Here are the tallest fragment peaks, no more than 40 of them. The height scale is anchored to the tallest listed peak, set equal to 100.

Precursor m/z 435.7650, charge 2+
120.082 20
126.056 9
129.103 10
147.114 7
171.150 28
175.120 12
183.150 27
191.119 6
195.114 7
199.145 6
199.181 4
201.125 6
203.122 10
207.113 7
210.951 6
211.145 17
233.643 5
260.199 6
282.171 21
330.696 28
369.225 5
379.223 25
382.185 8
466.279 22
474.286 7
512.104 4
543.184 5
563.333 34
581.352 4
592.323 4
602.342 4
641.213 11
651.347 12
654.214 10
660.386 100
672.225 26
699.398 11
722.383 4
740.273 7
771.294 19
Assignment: LPPPPPPR (99%)
PTMs: none | Share of listed intensity explained: 55% | Bond coverage: 6 of 7 | Measured neutral mass: 869.515 Da | Residues the ladder does not order: none
Matched peaks: 175.120 -> y_1; 183.150 -> a_2; 195.114 -> PP internal; 211.145 -> b_2; 233.643 -> y_4 2+; 282.171 -> y_5 2+; 330.696 -> y_6 2+; 369.225 -> y_3; 379.223 -> y_7 2+; 466.279 -> y_4; 563.333 -> y_5; 581.352 -> b_6-H2O; 660.386 -> y_6

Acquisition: Derived from Homo sapiens. The fragments were produced by HCD.